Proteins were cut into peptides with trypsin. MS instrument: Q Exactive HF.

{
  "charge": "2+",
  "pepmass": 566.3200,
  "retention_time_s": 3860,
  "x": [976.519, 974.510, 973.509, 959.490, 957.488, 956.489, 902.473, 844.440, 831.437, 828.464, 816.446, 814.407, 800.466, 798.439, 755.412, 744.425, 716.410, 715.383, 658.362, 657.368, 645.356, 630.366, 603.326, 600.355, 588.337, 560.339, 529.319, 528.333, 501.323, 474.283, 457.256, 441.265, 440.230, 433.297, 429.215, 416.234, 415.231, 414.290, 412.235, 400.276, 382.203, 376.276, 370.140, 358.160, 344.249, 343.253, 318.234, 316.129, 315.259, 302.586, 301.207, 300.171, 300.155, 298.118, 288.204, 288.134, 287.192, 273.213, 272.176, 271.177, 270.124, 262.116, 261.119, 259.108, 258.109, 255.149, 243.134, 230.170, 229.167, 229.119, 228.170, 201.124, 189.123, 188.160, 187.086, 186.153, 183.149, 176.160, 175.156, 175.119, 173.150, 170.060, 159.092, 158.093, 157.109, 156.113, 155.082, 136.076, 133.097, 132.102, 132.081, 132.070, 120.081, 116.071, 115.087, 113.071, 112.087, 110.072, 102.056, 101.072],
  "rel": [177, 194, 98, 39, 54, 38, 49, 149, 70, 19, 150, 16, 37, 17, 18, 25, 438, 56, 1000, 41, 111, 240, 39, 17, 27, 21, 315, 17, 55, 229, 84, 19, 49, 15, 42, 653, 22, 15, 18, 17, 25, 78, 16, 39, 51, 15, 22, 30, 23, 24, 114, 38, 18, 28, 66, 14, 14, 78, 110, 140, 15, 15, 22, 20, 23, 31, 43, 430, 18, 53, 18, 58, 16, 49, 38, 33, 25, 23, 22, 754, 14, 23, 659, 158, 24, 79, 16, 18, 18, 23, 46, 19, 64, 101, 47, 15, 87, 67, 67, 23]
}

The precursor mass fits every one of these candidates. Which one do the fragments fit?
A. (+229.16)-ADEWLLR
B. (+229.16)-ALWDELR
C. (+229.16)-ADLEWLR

C, i.e. (+229.16)-ADLEWLR. Series b and y, matched ions: 7 for A, 6 for B and 11 for C.

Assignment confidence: 90%
Ion assignments:
y1+ 175.119
y2+ 288.204
y3+ 474.283
y4+ 603.326
y5+ 716.410
y6+ 831.437
b1+ 301.207
b2+ 416.234
b3+ 529.319
b4+ 658.362
b5+ 844.440
y1-H2O+ 157.109
y1-NH3+ 158.093
y2-NH3+ 271.177
y3-NH3+ 457.256
y6-NH3+ 814.407
a1+ 273.213
a3+ 501.323
a4+ 630.366
a5+ 816.446
internal DL-CO 201.124
internal DL 229.119
internal LE 243.134
internal WL-CO 272.176
internal EW-CO 288.134
internal EW-H2O 298.118
internal WL 300.171
internal EW 316.129
internal DLE 358.160
internal LEW 429.215
immonium E 102.056
immonium R-NH3 112.087
immonium W 159.092
tag ion 230.170